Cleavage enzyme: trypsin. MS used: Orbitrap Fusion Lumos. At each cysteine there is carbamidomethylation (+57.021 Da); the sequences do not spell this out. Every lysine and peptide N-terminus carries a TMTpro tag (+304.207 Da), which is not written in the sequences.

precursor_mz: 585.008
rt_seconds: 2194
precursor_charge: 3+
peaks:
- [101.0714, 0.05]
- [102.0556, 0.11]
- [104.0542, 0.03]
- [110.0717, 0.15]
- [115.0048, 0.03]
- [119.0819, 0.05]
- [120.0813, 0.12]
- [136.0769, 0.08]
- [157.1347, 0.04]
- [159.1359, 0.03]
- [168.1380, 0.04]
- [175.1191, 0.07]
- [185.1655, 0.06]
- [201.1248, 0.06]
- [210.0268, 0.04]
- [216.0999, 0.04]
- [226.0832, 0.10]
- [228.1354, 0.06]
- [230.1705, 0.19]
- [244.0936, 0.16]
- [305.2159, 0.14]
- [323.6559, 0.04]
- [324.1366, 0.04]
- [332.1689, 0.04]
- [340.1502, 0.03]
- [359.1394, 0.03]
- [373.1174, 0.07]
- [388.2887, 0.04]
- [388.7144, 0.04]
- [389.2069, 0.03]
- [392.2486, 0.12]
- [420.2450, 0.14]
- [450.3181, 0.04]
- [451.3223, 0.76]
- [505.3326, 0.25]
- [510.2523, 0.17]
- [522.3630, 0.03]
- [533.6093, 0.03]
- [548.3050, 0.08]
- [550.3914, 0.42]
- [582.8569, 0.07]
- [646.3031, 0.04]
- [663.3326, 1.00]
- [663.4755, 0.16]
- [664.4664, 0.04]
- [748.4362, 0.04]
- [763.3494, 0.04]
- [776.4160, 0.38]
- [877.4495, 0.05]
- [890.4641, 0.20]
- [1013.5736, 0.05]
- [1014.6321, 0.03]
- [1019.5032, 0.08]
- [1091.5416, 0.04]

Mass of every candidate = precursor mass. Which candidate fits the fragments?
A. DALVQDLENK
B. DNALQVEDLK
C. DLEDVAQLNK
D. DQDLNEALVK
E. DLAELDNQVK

D
Per candidate, the matched b and y ions number 2 for A, 2 for B, 2 for C, 9 for D and 3 for E.

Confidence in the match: 99%
Labelled peaks: 101.0714 [immonium Q], 102.0556 [immonium E], 216.0999 [int QD-CO], 228.1354 [int LN], 244.0936 [int QD], 305.2159 [tag ion], 392.2486 [a(1)], 420.2450 [b(1)], 451.3223 [y(1)], 548.3050 [b(2)], 550.3914 [y(2)], 646.3031 [b(3)-NH3], 663.3326 [b(3)], 663.4755 [y(3)], 776.4160 [b(4)], 890.4641 [b(5)], 1019.5032 [b(6)]